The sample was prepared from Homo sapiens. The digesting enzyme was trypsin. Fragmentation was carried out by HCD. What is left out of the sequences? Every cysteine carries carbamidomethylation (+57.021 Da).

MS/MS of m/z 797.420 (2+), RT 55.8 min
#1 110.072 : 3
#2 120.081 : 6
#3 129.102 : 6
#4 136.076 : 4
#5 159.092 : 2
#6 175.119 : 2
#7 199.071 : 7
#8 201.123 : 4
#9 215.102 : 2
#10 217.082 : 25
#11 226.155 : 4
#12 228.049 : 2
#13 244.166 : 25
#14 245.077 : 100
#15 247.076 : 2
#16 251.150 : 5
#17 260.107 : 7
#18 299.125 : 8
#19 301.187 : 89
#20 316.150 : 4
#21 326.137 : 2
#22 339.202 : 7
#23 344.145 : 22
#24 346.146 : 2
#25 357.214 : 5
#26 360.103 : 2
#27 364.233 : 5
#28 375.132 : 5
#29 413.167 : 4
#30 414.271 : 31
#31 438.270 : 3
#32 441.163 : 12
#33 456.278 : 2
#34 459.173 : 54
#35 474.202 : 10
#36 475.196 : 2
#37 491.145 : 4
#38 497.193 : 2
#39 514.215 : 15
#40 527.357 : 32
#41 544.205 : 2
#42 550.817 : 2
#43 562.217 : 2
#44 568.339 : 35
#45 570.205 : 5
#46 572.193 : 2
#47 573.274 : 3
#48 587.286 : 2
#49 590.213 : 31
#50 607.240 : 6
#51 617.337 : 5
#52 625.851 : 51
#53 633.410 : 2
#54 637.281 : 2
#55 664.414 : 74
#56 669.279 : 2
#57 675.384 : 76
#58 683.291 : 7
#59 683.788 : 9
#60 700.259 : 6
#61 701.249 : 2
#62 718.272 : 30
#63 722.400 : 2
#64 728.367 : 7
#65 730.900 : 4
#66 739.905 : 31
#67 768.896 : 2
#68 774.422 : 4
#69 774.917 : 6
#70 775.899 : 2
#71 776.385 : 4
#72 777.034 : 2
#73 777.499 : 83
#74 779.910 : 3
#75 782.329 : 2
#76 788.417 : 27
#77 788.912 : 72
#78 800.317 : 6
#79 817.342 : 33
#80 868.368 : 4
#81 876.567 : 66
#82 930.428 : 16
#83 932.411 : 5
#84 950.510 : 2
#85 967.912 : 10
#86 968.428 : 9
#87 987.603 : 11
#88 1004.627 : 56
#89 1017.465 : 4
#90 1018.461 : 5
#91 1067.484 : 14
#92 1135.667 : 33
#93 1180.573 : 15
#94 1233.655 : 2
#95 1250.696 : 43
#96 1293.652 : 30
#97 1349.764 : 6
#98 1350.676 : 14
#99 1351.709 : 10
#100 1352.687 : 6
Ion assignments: Imm-H 110.072, y1-H2O 129.102, int(VD) 215.102, a2 217.082, y2-H2O 226.155, b2-NH3 228.049, y2 244.166, b2 245.077, int(DM) 247.076, int(LH) 251.150, int(MQ) 260.107, y3 301.187, a3 316.150, b3-H2O 326.137, b3 344.145, int(VDM) 346.146, int(LHL) 364.233, int(DMQ) 375.132, y4 414.271, b4-H2O 441.163, b4 459.173, int(VDMQ) 474.202, y5 527.357, a5 562.217, y10++ 568.339, b5 590.213, y11-NH3++ 617.337, y11++ 625.851, y6 664.414, y12++ 675.384, b6-H2O 700.259, b6-NH3 701.249, b6 718.272, y13-H2O++ 730.900, y13++ 739.905, y7 777.499, parent-H2O++ 788.417, parent-NH3++ 788.912, b7-NH3 800.317, b7 817.342, y8 876.567, b8 930.428, y9-NH3 987.603, y9 1004.627, b9 1067.484, y10 1135.667, b10 1180.573, y11 1250.696, b11 1293.652, y12 1349.764, b12 1350.676
Suggested sequence: N[Deamidated]EVDMQVLHLLGPK
Conf.: high
PTMs: deamidation on N1 | Elemental formula: C70H116N18O22S | Calculated mass: 1592.8232 Da | Intensity explained: 86% | From protein: Glutamine--tRNA ligase (QARS1, P47897) | Protein's organism: Homo sapiens | Observed mass: 1592.825 Da